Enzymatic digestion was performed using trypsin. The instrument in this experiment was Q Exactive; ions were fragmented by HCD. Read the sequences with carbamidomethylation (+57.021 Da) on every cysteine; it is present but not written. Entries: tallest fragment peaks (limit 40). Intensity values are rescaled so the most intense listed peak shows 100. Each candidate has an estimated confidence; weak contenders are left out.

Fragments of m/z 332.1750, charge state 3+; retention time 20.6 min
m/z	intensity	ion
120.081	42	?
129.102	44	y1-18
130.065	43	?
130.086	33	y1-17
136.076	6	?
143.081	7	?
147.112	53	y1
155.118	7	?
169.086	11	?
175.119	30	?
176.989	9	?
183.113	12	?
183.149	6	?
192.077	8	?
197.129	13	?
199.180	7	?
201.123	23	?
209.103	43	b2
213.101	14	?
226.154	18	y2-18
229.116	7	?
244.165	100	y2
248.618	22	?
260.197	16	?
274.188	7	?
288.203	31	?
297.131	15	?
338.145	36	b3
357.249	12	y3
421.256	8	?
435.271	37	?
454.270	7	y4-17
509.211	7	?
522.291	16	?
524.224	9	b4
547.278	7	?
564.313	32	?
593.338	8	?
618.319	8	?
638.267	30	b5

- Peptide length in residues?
  8 residues long.

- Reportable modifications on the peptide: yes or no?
  No modification to report.

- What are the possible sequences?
  AHEWNIPK
Match confidence: 0.99
Alternatives: -

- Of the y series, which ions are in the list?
  y1, y2 and y3.

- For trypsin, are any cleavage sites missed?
  No, none.

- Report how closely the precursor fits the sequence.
  With a calculated m/z of 332.1750, the error comes to 0.0 ppm.

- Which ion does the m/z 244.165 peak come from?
  Identity of m/z 244.165: y2 - the last 2 residues (PK), charge 1+.